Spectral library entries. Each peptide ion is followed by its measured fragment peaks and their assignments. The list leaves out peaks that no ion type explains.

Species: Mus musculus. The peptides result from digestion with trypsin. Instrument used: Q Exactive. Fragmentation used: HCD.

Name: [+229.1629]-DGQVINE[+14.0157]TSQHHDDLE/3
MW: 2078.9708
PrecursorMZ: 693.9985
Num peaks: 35
101.071 17 imm(Q)
102.055 31 imm(E)
110.072 165 imm(H)
148.060 88 y1
228.134 52 int. QV
230.114 36 int. NE[+14.0157]-CO
230.170 75 tag ion
247.130 18 int. HH-CO
253.093 62 int. HD
258.110 39 int. NE[+14.0157]
261.145 29 y2
275.125 59 int. HH
335.146 15 int. SQH-H2O
345.197 64 b1
353.157 18 int. SQH
368.120 74 int. HDD
390.152 23 int. HHD
402.219 104 b2
481.205 28 int. HDDL
502.282 162 a3
505.179 59 int. HHDD
530.278 999 b3
601.351 234 a4
610.248 19 y5-H2O
612.318 23 b4-NH3
628.258 67 y5
629.346 714 b4
714.435 33 a5
742.430 123 b5
765.317 28 y6
856.472 150 b6
910.425 14 b14^2+
963.390 16 y8-NH3
980.407 19 y8
999.529 18 b7
Certainty: good

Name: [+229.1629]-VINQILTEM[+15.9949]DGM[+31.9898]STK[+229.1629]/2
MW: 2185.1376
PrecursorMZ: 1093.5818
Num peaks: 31
230.171 999 tag ion
243.109 11 int. NQ
301.244 309 a1
329.239 495 b1
356.194 30 int. INQ
376.276 189 y1
414.329 52 a2
442.323 212 b2
460.297 21 y2-NH3
477.324 72 y2
528.372 34 a3
556.367 196 b3
564.356 64 y3
656.430 109 a4
684.425 350 b4
727.382 16 y4
769.514 67 a5
784.408 315 y5
797.509 204 b5
899.436 61 y6
910.594 109 b6
982.471 95 y7-CH4SO
993.629 12 b7-H2O
1011.640 48 b7
1061.578 141 parent-CH4SO^2+
1111.517 46 y8-CH4SO
1140.680 30 b8
1212.563 61 y9-CH4SO
1325.647 70 y10-CH4SO
1338.745 29 b10-CH4SO
1438.728 35 y11-CH4SO
Certainty: good